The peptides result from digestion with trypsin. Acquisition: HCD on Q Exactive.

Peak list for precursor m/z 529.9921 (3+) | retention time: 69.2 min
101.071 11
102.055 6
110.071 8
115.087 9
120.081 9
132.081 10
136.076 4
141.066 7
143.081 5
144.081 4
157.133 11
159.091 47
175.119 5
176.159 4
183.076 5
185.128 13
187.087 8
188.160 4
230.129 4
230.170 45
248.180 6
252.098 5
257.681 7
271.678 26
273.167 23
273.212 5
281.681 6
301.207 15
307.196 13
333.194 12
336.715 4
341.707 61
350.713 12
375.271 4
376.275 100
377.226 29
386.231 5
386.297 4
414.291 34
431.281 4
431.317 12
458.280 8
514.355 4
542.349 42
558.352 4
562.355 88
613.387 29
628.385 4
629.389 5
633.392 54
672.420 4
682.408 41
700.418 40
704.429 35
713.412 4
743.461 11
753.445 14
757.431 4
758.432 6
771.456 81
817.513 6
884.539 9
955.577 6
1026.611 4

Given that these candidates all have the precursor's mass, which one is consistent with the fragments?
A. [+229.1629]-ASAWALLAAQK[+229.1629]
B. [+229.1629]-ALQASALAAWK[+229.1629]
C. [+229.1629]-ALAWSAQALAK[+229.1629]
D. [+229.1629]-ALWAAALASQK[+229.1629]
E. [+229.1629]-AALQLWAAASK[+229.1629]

B fits best.

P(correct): 99%
Fragment matches: 376.275 is y1, 562.355 is y2, 771.456 is b6, 633.392 is y3, 159.091 is imm. W, 230.170 is tag ion, 542.349 is b3, 682.408 is b5-18, 700.418 is b5, 704.429 is y4, 414.291 is b2, 613.387 is b4, 273.167 is y2-17^2+, 301.207 is b1, 753.445 is b6-18, 185.128 is internal AL, 743.461 is a6, 101.071 is imm. Q, 157.133 is internal AL-28, 884.539 is b7, 115.087 is internal AA-28, 817.513 is y5, 281.681 is y2^2+, 955.577 is b8, 143.081 is internal AA, 273.212 is a1, 672.420 is a5, 514.355 is a3, 386.297 is a2, 1026.611 is b9